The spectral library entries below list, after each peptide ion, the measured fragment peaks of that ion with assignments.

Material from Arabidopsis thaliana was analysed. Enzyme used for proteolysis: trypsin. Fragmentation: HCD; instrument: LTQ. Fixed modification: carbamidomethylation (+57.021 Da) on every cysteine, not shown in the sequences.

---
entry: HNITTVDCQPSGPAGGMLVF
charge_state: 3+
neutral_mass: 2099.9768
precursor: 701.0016
ms2:
- [101.071, 249, "Imm-Q"]
- [104.053, 215, "Imm-M"]
- [110.071, 158, "Imm-H"]
- [117.102, 261]
- [120.081, 1000, "Imm-F"]
- [133.043, 275, "Imm-C(cam)"]
- [133.060, 149]
- [136.076, 110]
- [143.118, 94]
- [147.112, 82]
- [159.091, 82]
- [166.086, 508, "y1"]
- [171.149, 138]
- [175.119, 162]
- [185.165, 152]
- [213.160, 122]
- [219.149, 202]
- [232.111, 107]
- [243.080, 158]
- [244.165, 141]
- [252.109, 152, "b2"]
- [260.106, 299]
- [265.154, 298, "y2"]
- [270.109, 110]
- [276.064, 163]
- [283.140, 77, "GPAG internal"]
- [289.096, 129]
- [324.677, 92, "b6-H2O^2+"]
- [338.144, 126]
- [341.218, 182]
- [359.211, 79]
- [365.192, 181, "b3"]
- [390.208, 163]
- [404.123, 80, "DCQ internal"]
- [410.202, 90, "PSGPA internal"]
- [430.734, 228]
- [466.240, 144, "b4"]
- [467.228, 78]
- [478.242, 91]
- [524.246, 375]
- [549.277, 136, "b5-H2O"]
- [567.289, 171, "b5"]
- [590.326, 158]
- [591.363, 165]
- [635.309, 122]
- [648.350, 195, "b6-H2O"]
- [649.342, 86]
- [655.286, 231]
- [666.357, 293, "b6"]
- [705.353, 252]
- [748.399, 163]
- [750.357, 80]
- [763.409, 148]
- [768.370, 243]
- [781.383, 283, "b7"]
- [818.438, 123]
- [850.414, 87]
- [860.461, 645]
- [867.442, 134]
- [895.468, 84]
- [917.484, 151]
- [941.417, 101, "b8"]
- [1062.505, 97]
- [1069.472, 383, "b9"]
Confidence in the match: 99%

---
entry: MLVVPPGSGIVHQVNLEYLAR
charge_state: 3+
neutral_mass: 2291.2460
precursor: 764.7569
ms2:
- [101.071, 84, "Imm-Q"]
- [104.053, 69, "Imm-M"]
- [110.071, 48, "Imm-H"]
- [120.081, 213]
- [129.102, 72]
- [133.061, 43]
- [133.086, 119]
- [136.076, 230, "Imm-Y"]
- [147.113, 41]
- [155.081, 104, "PG internal"]
- [159.091, 62]
- [169.133, 56, "VP-CO internal"]
- [171.149, 79]
- [172.116, 62]
- [173.129, 44]
- [175.119, 100, "y1"]
- [182.081, 62]
- [183.149, 35]
- [185.165, 40, "LV-CO internal"]
- [197.128, 59, "VP internal"]
- [200.102, 37]
- [201.124, 39]
- [203.102, 122]
- [211.144, 52]
- [213.160, 64, "LV internal"]
- [217.137, 452, "a2"]
- [226.155, 74]
- [228.133, 40, "QV internal"]
- [233.130, 34]
- [242.149, 79]
- [245.131, 871, "b2"]
- [254.149, 124]
- [272.177, 34]
- [292.129, 47]
- [299.177, 43]
- [326.169, 35]
- [344.200, 648, "b3"]
- [371.190, 34]
- [415.273, 56, "a4"]
- [428.227, 47]
- [435.223, 175]
- [437.233, 50]
- [443.270, 55, "b4"]
- [452.288, 35]
- [509.270, 55, "PPGSGI internal"]
- [522.301, 66, "y4"]
- [608.339, 72]
- [611.660, 36]
- [617.335, 206]
- [633.363, 50]
- [645.321, 38]
- [651.345, 37, "y5"]
- [745.397, 42]
- [766.466, 133]
- [828.445, 79, "y15^2+"]
- [876.971, 204, "y16^2+"]
- [916.495, 55, "y17-H2O^2+"]
- [916.988, 79, "y17-NH3^2+"]
- [925.499, 1000, "y17^2+"]
- [975.035, 47, "y18^2+"]
- [975.538, 65, "y18^2+ isotope"]
- [977.547, 76, "y8"]
- [1105.602, 51, "y9"]
- [1242.659, 80, "y10"]
Confidence in the match: 99%